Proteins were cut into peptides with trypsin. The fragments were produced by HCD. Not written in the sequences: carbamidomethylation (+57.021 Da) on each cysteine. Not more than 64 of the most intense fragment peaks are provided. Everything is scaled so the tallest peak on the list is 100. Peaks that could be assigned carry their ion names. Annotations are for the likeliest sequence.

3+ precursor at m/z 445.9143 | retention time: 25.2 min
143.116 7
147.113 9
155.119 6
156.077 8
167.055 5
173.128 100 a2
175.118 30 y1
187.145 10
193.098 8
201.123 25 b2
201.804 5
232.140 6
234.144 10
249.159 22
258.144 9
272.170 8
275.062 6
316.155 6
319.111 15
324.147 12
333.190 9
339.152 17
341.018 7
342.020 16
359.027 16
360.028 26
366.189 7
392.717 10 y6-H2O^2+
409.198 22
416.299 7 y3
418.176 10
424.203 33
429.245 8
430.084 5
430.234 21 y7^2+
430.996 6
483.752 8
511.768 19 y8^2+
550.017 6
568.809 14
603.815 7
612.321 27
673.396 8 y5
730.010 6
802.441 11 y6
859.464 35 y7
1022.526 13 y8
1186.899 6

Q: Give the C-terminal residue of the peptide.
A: Arginine [R].

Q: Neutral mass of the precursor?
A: The neutral mass is 1334.721 Da, from (m/z − 1.00728) × 3.

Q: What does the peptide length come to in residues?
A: 11 residues long.

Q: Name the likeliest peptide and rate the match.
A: SLLYGEEQLKR
Confidence: 99%

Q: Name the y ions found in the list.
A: y1, y3, y5, y6, y7 and y8.

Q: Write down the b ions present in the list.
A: b2.

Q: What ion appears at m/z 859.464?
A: The peak at m/z 859.464 belongs to y7, i.e. the last 7 residues (GEEQLKR), charge 1+.

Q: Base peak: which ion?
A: The peak at m/z 173.128 is the ion a2, which here means the first 2 residues (SL), charge 1+, minus CO.